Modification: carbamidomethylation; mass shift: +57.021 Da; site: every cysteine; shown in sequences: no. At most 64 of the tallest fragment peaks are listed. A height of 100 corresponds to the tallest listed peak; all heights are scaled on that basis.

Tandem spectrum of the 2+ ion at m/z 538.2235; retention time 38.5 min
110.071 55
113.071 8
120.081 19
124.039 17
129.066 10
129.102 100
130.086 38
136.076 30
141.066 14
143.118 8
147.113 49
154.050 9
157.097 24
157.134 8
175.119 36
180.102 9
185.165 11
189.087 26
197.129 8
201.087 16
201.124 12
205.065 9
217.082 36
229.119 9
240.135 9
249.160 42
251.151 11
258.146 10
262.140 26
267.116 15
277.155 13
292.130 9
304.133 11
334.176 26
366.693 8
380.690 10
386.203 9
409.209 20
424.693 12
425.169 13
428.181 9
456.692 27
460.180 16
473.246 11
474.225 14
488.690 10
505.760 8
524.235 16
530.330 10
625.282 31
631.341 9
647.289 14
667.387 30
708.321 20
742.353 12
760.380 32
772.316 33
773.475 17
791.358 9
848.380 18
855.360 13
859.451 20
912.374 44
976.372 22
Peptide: VGM[Oxidation]M[Oxidation]TDFDK
ID confidence: confident
Calculated monoisotopic mass: 1074.4362 Da
Precursor mass error: -3.5 ppm
Intensity explained: 43%
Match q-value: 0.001
Species: Dehalobacter restrictus
Order not fixed by the main ion series: none
Peak annotations: {"imm. F": 120.081, "a2": 129.102, "y1-NH3": 130.086, "y1": 147.113, "b2": 157.097, "b3-CH4SO": 240.135, "y2": 262.140, "b3": 304.133, "y3": 409.209, "y7-CH4SO(2+)": 428.181, "y8-CH4SO(2+)": 456.692, "y7(2+)": 460.180, "y8(2+)": 488.690, "y4": 524.235, "y5": 625.282, "y6-CH4SO": 708.321, "y6": 772.316, "y7-CH4SO": 855.360, "y8-CH4SO": 912.374, "y8": 976.372}

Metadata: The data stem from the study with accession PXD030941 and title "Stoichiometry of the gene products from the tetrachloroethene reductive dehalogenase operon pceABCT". Sample origin: Dehalobacter restrictus. The digestion used trypsin. Fragment spectra were generated by HCD and measured on Orbitrap Exploris 480.